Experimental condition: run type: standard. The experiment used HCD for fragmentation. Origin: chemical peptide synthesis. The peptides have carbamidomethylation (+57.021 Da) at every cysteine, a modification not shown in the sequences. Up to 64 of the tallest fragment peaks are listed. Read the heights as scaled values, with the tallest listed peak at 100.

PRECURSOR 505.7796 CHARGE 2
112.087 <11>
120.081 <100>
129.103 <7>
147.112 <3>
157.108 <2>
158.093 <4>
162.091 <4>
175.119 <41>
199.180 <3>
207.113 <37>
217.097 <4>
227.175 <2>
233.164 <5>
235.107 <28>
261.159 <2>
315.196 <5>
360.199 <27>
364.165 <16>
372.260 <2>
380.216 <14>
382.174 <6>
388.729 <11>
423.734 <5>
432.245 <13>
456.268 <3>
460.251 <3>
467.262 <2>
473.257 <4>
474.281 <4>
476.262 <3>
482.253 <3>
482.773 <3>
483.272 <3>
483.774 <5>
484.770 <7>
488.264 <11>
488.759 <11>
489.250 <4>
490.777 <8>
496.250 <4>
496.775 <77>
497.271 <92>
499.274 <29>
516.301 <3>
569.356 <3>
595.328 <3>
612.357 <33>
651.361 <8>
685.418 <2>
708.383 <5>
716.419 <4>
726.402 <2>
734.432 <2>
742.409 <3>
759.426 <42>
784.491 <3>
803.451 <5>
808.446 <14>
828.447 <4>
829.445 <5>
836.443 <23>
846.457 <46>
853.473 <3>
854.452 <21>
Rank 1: FSFLRGQR
Confidence: 99%
Modified residues: none
Molecular formula: C46H71N15O11
Theoretical neutral mass: 1009.5457 Da
Precursor mass error: -1.1 ppm
Intensity explained: 82%
Neutral mass: 1009.545 Da
Annotation: 112.09 immonium R-NH3; 120.08 immonium F; 157.11 y1-H2O; 158.09 y1-NH3; 175.12 y1; 207.11 a2; 217.10 b2-H2O; 233.16 FL-CO internal; 235.11 b2; 261.16 FL internal; 315.20 y5^2; 360.20 y3; 364.17 b3-H2O; 380.22 y6-NH3^2; 382.17 b3; 388.73 y6^2; 423.73 y7-NH3^2; 432.25 y7^2; 474.28 FLRG internal; 496.78 p-H2O^2; 497.27 p-NH3^2; 499.27 y4-NH3; 516.30 y4; 612.36 y5-NH3; 651.36 b5; 708.38 b6; 759.43 y6-NH3; 808.45 a7; 836.44 b7; 846.46 y7-NH3